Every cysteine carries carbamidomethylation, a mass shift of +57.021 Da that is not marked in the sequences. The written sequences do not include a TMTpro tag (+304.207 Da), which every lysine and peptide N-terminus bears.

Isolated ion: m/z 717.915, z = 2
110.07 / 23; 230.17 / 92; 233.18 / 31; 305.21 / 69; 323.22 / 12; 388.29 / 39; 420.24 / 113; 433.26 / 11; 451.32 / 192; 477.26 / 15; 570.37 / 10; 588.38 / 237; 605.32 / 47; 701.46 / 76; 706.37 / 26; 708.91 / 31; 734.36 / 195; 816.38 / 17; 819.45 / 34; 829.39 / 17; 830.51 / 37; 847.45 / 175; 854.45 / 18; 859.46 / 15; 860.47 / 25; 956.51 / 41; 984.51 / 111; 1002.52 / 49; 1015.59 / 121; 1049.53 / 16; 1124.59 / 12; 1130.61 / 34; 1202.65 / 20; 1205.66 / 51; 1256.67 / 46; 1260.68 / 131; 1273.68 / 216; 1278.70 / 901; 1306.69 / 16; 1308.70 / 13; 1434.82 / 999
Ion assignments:
y1	451.32
y2	588.38
y3	701.46
y4	830.51
y6	1015.59
b1	420.24
b2	477.26
b3	605.32
b4	734.36
b5	847.45
b6	984.51
y2-H2O	570.37
a4	706.37
a5	819.45
a6	956.51
precursor-H2O^2	708.91
precursor	1434.82
H immonium	110.07
whole tag	305.21
Sequence: N[Deamidated]GQEIHK - 0.99
Monoisotopic mass: 1433.8124 Da
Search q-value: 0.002
Protein: Titin (TTN, A0A9F5I8Y1)
Residues: 11612-11618
Protein's organism: Python bivittatus
Order not fixed by the main ion series: none

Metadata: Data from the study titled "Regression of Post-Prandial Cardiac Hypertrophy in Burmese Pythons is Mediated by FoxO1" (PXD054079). The sample analysed here came from Python bivittatus. Recorded for this sample: material: heart ventricle tissue; mixed: pooled feeding timepoints (TMT multiplex). The digestion used trypsin. Instrument = Q Exactive HF-X. The software merged each recognised isotope cluster into one peak at charge 1.